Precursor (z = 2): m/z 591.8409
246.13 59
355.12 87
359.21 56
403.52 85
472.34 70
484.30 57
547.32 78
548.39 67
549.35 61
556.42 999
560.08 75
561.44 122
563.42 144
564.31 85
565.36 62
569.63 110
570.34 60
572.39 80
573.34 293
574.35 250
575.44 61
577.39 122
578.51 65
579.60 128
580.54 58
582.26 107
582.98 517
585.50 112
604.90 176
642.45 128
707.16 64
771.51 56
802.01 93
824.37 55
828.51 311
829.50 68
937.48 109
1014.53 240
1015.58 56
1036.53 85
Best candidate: APGEGEGLLIVK (prob. 99%)
Modifications: none
Calculated mass: 1181.6656 Da
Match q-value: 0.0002
Observed mass: 1181.667 Da
Order not fixed by the main ion series: G3-E4
Fragment assignments:
mz,ion
246.13,y2
355.12,b4
359.21,y3
472.34,y4
547.32,y11-H2O^2
556.42,y11^2
582.98,parent-H2O^2
585.50,y5
642.45,y6
771.51,y7
824.37,b9
828.51,y8
829.50,y8+i
937.48,b10
1014.53,y10
1015.58,y10+i
1036.53,b11

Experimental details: The sample: run type: standard; material: synthetic tryptic peptide pool. Instrument: Orbitrap Fusion ETD; fragmentation: CID. The fragment scans are low resolution (about ±0.5 m/z). Source: synthetic peptides.